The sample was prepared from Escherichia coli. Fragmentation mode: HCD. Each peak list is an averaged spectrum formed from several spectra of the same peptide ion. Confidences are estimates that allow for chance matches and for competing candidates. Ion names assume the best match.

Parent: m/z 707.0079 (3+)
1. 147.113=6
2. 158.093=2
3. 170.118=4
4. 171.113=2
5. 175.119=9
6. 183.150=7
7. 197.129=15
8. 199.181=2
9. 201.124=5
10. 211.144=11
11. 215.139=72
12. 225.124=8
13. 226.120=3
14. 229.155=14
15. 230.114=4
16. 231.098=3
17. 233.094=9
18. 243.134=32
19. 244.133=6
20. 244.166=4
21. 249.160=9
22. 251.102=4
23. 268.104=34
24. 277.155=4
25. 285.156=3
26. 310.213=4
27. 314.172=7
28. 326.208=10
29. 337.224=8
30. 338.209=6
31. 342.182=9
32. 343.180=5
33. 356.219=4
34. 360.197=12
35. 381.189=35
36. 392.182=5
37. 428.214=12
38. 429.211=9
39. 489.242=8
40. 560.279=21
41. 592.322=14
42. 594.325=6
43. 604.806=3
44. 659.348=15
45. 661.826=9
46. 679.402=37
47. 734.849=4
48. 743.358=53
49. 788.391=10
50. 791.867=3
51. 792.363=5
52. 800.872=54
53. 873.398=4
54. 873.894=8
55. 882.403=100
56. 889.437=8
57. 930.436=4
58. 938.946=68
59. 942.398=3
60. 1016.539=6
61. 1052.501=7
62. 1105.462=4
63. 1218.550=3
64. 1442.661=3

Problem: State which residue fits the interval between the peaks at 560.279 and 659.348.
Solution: The separation is 99.069, consistent with valine (V) at residue mass 99.068.

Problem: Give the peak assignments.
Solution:
y(1) +R 175.119
y(3) +NA 360.197
y(4) +E 489.242
y(5) +A 560.279
y(6) +V 659.348
y(7) +E 788.391
y(8) +T 889.437
y(9) +Y 1052.501
y(10)++ +R 604.806
y(11)++ +N 661.826
y(12)++ +Y 743.358
y(13)++ +D 800.872
y(14)++ +Y 882.403
y(15)++ +I 938.946
b(2) +EI 243.134
b(3) +I 356.219
y(1)-NH3 158.093
y(12)-NH3++ 734.849
y(13)-H2O++ 791.867
y(13)-NH3++ 792.363
y(14)-H2O++ 873.398
y(14)-NH3++ 873.894
y(15)-NH3++ 930.436
b(2)-H2O 225.124
b(3)-H2O 338.209
b(11)-H2O 1442.661
a(2) 215.139
internal VA 171.113
internal TE 231.098
internal IY-CO 249.160
internal IY 277.155
internal IYD 392.182
b(2) 13C 244.133

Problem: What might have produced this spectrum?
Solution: EIIYDYNRYTEVAENAR [almost certain, 99%]

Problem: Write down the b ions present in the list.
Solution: b2 and b3.

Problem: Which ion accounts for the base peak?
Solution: m/z 882.403 is due to y(14)++, that is, the last 14 residues (YDYNRYTEVAENAR), charge 2+.

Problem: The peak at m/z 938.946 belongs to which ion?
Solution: The peak at m/z 938.946 comes from y(15)++, that is, the last 15 residues (IYDYNRYTEVAENAR), charge 2+.

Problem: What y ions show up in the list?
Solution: y1, y3, y4, y5, y6, y7, y8, y9, y10, y11, y12, y13, y14 and y15.